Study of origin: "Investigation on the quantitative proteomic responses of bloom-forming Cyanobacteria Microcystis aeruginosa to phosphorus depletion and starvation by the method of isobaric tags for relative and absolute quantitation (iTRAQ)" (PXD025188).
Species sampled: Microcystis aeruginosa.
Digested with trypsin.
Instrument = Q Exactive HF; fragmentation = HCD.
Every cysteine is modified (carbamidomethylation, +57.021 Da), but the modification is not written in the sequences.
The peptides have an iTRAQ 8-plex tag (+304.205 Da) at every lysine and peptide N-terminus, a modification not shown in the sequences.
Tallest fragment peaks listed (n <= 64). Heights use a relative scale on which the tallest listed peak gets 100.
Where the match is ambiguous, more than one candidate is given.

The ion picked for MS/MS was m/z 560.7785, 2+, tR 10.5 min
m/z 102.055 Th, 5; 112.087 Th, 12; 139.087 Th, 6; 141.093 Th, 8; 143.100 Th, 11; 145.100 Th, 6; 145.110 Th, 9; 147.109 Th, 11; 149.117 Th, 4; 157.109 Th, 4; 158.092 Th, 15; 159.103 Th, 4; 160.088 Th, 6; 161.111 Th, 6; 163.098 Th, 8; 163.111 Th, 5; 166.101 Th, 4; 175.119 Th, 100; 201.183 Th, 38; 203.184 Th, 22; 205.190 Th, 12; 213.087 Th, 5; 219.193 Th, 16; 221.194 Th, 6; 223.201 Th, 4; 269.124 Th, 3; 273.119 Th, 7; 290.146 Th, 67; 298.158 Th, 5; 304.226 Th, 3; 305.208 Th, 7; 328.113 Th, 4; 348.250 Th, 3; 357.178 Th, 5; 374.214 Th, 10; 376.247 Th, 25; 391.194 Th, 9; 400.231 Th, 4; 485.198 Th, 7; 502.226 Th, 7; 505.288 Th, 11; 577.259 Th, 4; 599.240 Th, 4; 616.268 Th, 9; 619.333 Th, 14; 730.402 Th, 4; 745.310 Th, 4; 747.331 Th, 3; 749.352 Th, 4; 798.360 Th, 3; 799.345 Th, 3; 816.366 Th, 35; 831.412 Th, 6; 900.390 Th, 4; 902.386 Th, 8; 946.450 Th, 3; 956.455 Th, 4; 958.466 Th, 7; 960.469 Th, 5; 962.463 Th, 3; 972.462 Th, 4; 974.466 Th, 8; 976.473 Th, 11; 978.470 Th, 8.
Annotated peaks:
immonium E 102.055
immonium R-NH3 112.087
y1-H2O 157.109
y1-NH3 158.092
y1 175.119
PD internal 213.087
y2-NH3 273.119
y2 290.146
PDD internal 328.113
a1 348.250
b1 376.247
y4-NH3 485.198
y4 502.226
b2 505.288
y5-NH3 599.240
y5 616.268
b3 619.333
y6 745.310
b5 831.412
b6 946.450
Matches:
- AENPDDR (95%)
Precursor error: -3.5 ppm; Share of listed intensity explained: 47%; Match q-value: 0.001; Protein's organism: Microcystis aeruginosa